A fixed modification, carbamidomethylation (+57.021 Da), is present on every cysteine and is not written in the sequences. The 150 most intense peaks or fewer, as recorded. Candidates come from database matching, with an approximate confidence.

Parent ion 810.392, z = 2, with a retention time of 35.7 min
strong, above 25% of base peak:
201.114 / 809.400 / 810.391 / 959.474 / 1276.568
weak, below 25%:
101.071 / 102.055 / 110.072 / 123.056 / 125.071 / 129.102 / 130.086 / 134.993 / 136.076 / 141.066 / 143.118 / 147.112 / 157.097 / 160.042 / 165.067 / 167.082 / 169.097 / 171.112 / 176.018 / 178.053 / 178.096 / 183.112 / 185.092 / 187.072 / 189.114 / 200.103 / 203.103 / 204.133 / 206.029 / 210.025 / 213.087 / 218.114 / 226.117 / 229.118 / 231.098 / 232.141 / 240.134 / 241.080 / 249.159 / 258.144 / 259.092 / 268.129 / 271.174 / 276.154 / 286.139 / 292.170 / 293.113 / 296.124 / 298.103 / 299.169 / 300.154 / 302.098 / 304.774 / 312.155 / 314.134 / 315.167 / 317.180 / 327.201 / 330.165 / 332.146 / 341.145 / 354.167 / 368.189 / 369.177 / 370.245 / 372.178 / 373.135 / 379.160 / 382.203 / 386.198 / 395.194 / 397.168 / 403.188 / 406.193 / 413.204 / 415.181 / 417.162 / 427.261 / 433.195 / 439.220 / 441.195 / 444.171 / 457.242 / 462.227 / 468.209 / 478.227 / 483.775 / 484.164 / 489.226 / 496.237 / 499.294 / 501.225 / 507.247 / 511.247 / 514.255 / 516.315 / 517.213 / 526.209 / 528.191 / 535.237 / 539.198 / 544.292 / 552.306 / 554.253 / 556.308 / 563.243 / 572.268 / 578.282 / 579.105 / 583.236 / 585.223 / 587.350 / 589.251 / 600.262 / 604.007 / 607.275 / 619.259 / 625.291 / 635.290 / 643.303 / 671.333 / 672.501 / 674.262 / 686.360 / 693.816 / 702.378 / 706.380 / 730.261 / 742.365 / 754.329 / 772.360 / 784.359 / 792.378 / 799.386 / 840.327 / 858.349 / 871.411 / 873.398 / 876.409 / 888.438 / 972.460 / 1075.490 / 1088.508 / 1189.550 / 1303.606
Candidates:
  VETTTEADADAKAVQA (secure, 99%)
Mods: none | Molecular formula: C66H110N18O29 | Monoisotopic mass: 1618.7686 Da | Backbone bonds with an ion: 11 of 15 | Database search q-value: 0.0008 | From protein: Uncharacterized protein (CHLRE_06g278102v5, A0A2K3DNW4) | Location: 143-158 | Organism: Chlamydomonas reinhardtii | Stretches of unproven order: V1-E2, D8-A9, K12-A13, Q15-A16
Annotated peaks:
101.071  imm. Q
102.055  imm. E
200.103  y2-18
218.114  y2
229.118  b2
271.174  AKA internal
299.169  y3-18
300.154  y3-17
302.098  DAD internal
312.155  b3-18
314.134  ETT-18 internal
315.167  DAK internal
317.180  y3
330.165  b3
332.146  ETT internal
370.245  AKAV internal
373.135  ADAD internal
413.204  b4-18
417.162  TEAD internal
433.195  ETTT internal
499.294  y5-17
514.255  b5-18
516.315  y5
587.350  y6
643.303  b6-18
702.378  y7
810.391  prec^2
871.411  y9-17
888.438  y9
959.474  y10
1088.508  y11
1189.550  y12
1303.606  b13

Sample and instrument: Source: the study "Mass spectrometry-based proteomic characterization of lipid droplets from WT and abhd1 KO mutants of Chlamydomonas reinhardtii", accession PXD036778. The sample analysed here came from Chlamydomonas reinhardtii. Experimental condition: material: isolated lipid droplets; treatment: nitrogen starvation; genotype: abhd1-1 knockout. Proteins were subjected to digestion with trypsin. Instrument = Q Exactive HF.